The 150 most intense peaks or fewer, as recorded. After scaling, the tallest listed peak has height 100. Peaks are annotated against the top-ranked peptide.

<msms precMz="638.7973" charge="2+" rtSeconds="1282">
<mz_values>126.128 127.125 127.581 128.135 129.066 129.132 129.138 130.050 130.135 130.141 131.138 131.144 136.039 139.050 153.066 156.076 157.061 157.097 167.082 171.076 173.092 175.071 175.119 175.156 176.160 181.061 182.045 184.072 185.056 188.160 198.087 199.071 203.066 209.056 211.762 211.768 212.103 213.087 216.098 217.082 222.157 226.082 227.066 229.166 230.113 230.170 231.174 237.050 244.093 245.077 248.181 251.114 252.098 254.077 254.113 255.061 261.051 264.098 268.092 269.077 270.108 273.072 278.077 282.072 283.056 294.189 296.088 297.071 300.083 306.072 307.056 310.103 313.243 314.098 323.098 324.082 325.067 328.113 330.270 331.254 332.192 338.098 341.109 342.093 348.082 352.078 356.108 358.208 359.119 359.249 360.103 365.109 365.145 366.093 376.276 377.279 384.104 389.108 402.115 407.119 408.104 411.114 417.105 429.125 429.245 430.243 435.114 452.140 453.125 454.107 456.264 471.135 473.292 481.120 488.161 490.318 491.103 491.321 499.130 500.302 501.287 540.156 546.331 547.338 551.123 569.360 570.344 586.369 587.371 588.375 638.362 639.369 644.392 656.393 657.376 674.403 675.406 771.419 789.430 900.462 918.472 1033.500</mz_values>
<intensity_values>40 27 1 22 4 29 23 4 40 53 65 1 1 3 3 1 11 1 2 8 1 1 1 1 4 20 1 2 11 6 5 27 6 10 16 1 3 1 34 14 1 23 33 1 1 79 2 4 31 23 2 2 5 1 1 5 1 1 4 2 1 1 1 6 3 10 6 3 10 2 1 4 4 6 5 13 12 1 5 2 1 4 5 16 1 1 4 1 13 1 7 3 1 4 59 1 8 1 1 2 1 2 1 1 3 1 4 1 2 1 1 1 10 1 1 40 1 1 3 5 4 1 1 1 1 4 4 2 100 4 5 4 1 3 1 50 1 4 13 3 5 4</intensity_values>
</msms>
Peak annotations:
376.276,y1 +K(+229.16)
490.318,y2 +N
587.371,y3 +P
674.403,y4 +S
789.430,y5 +D
918.472,y6 +E
1033.500,y7 +D
244.093,b2 +NE
359.119,b3 +D
488.161,b4 +E
359.249,y1-NH3
473.292,y2-NH3
569.360,y3-H2O
570.344,y3-NH3
656.393,y4-H2O
657.376,y4-NH3
771.419,y5-H2O
900.462,y6-H2O
226.082,b2-H2O
227.066,b2-NH3
341.109,b3-H2O
342.093,b3-NH3
471.135,b4-NH3
216.098,a2
175.071,DS-CO internal
185.056,DS-H2O internal
203.066,DS internal
212.103,PN internal
217.082,ED-CO internal
245.077,ED internal
360.103,DED internal
230.170,intact tag
126.128,reporter ion
127.125,reporter ion
128.135,reporter ion
129.132,reporter ion
129.138,reporter ion
130.135,reporter ion
130.141,reporter ion
131.138,reporter ion
131.144,reporter ion
231.174,intact tag+i
377.279,y1+i
491.321,y2+i
588.375,y3+i
675.406,y4+i
ID: NEDEDSPNK(+229.16)
Assignment confidence: 0.99
Mods: a TMT 6/10/11-plex tag on K9
Molecular formula: C48[13C]4H82N13[15N]O23
Error: +1.5 ppm
Share of listed intensity explained: 73%
Backbone bonds with an ion: 7 of 8
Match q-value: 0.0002
Protein match: Large ribosomal subunit protein eL31 (Rpl31, P62900)
Position in protein: 93-101
Organism: Mus musculus
Neutral mass: 1275.580 Da

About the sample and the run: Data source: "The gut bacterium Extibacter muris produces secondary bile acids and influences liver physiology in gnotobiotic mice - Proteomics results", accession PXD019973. Source organism: Mus musculus. Experimental condition: material: liver. Protein digestion was performed with trypsin. Spectra from Q Exactive HF.